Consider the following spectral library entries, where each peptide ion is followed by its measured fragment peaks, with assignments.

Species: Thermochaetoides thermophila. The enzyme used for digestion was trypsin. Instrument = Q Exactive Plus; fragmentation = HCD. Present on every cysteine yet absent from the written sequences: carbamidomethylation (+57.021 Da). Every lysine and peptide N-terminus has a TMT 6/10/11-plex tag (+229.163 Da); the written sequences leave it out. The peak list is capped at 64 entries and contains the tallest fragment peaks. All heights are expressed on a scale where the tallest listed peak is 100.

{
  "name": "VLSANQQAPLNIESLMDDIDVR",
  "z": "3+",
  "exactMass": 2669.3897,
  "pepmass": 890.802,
  "peaks": [[101.071, 4, "imm(Q)"], [175.119, 15, "y_1"], [183.149, 20, "int(PL-28)"], [186.087, 4, "int(AN)"], [200.139, 8, "int(LN-28)"], [211.144, 15, "int(PL)"], [228.134, 7, "int(LN)"], [230.169, 5, "cleaved tag"], [243.108, 6, "int(NQ)"], [257.124, 5, "int(QQ)"], [274.187, 80, "y_2"], [280.165, 4], [291.693, 7], [297.118, 5], [297.191, 6], [325.186, 48, "int(PLN)"], [329.238, 12, "b_1"], [357.720, 11], [366.233, 9], [389.213, 9, "y_3"], [396.223, 5, "int(APLN)"], [410.275, 7], [413.236, 8], [421.749, 19], [430.263, 4], [438.270, 14, "int(PLNI)"], [442.321, 24, "b_2"], [468.752, 6], [477.265, 10], [485.778, 14], [502.297, 19, "y_4"], [511.343, 11, "b_3-18"], [512.785, 6], [521.297, 29], [529.353, 36, "b_3"], [567.312, 8, "int(PLNIE)"], [582.381, 8, "b_4-18"], [600.391, 47, "b_4"], [617.324, 22, "y_5"], [617.411, 5], [714.434, 48, "b_5"], [731.471, 6], [732.351, 18, "y_6"], [739.929, 11], [814.498, 8, "a_6"], [842.492, 47, "b_6"], [859.519, 10], [863.391, 33, "y_7"], [942.555, 10, "a_7"], [953.528, 6, "b_7-17"], [970.550, 62, "b_7"], [976.475, 14, "y_8"], [997.594, 4], [1013.594, 8, "a_8"], [1024.562, 12, "b_8-17"], [1040.586, 4], [1041.587, 100, "b_8"], [1063.507, 42, "y_9"], [1174.537, 9, "y_10-18"], [1192.549, 46, "y_10"], [1251.727, 4, "b_10"], [1305.635, 15, "y_11"], [1419.677, 15, "y_12"], [1629.810, 5, "y_14"]]
}
Confidence: near certain

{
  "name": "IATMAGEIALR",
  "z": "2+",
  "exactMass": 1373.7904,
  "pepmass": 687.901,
  "peaks": [[158.092, 6, "y_1-17"], [173.149, 4], [173.463, 17], [173.472, 13], [175.118, 44, "y_1"], [185.128, 5, "int(IA)"], [229.166, 4], [230.170, 83, "cleaved tag"], [271.176, 14, "y_2-17"], [288.202, 5, "y_2"], [315.258, 36, "a_1"], [342.212, 10, "y_3-17"], [343.253, 56, "b_1"], [376.274, 16], [386.296, 4, "a_2"], [387.722, 4], [400.720, 8], [414.289, 19, "b_2"], [436.239, 7], [436.740, 7], [452.241, 4], [471.758, 8], [472.323, 27, "y_4"], [515.338, 16, "b_3"], [518.348, 4], [529.328, 10], [562.338, 8], [642.415, 6], [646.378, 17, "b_4"], [658.389, 11, "y_6"], [665.891, 11], [678.894, 14, "precursor-18^2"], [706.392, 6], [717.416, 19, "b_5"], [729.423, 16, "y_7"], [734.423, 9], [763.409, 10], [774.439, 17, "b_6"], [800.436, 12], [820.435, 18], [847.505, 8], [858.488, 7], [860.466, 18, "y_8"], [871.469, 10], [875.482, 9, "a_7"], [903.478, 84, "b_7"], [929.529, 5], [942.508, 25], [961.512, 31, "y_9"], [990.538, 7], [1000.564, 7], [1016.564, 22, "b_8"], [1032.548, 100, "y_10"], [1055.585, 5], [1087.597, 38, "b_9"], [1112.611, 7], [1145.632, 28], [1174.641, 5], [1199.654, 5], [1200.670, 15], [1203.656, 5], [1216.669, 22], [1217.671, 89], [1218.673, 92]]
}
Confidence: near certain